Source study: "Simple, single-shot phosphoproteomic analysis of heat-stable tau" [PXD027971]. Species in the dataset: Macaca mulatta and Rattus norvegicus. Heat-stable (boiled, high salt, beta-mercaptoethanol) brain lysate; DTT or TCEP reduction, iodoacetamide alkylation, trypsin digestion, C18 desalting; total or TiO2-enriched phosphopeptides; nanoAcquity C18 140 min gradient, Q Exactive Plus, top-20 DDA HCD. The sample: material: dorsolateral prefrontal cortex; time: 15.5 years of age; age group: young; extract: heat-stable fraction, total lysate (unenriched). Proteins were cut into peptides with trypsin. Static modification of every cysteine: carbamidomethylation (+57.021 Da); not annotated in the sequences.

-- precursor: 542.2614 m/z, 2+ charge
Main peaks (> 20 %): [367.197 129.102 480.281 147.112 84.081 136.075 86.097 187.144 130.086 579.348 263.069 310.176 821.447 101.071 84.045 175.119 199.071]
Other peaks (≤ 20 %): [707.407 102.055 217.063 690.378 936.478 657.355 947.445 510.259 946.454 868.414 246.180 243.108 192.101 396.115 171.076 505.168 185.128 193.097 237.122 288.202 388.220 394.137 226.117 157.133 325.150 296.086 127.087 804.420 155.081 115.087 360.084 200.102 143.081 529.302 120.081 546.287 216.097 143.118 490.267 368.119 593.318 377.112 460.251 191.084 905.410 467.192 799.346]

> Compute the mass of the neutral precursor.
The value is 1082.508 Da, the product of (m/z − 1.00728) and 2.

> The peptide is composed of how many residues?
It contains 9 residues.

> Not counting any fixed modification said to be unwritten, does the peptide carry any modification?
Yes, the peptide has oxidation on M1.

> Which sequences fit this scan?
M(+15.99)DNQVLGYK
Confidence: 0.99

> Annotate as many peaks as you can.
imm Q-NH3: 84.045
imm K-NH3: 84.081
imm L/I: 86.097
imm Q: 101.071
y1-H2O: 129.102
y1-NH3: 130.086
imm Y: 136.075
y1: 147.112
b2-CH4SO: 199.071
int(NQ): 243.108
b2: 263.069
y2: 310.176
b3-NH3: 360.084
y3: 367.197
b3: 377.112
y4: 480.281
b4: 505.168
precursor-CH4SO 2+: 510.259
y5: 579.348
y6-NH3: 690.378
y6: 707.407
y7-NH3: 804.420
y7: 821.447
y8: 936.478

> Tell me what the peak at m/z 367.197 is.
At m/z 367.197 the ion is y3, which denotes the last 3 residues (GYK), charge 1+.